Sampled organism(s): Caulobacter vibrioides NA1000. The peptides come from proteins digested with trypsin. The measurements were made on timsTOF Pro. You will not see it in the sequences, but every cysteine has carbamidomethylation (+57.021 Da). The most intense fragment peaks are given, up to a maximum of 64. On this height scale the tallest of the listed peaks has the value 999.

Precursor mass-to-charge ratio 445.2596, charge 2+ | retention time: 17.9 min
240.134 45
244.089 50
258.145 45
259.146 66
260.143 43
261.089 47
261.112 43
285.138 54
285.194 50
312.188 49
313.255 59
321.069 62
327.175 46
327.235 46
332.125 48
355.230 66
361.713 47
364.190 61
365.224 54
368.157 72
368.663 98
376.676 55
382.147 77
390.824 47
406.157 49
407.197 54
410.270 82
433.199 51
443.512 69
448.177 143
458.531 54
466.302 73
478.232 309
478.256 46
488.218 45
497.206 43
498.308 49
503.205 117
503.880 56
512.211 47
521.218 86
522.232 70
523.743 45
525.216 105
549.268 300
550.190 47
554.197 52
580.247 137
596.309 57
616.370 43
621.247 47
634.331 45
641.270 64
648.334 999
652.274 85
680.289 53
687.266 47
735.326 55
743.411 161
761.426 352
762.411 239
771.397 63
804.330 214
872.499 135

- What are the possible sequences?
  KLVAAMEK
Chance of being right: 0.99
Other contenders: -

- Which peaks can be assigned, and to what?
  * 258.145 = y(2)-H2O
* 313.255 = a(3)
* 332.125 = internal AME
* 407.197 = y(3)
* 466.302 = b(5)-NH3
* 478.232 = y(4)
* 549.268 = y(5)
* 648.334 = y(6)
* 743.411 = b(7)
* 761.426 = y(7)

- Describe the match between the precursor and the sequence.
  The computed m/z is 445.2624; the error is therefore -6.3 ppm.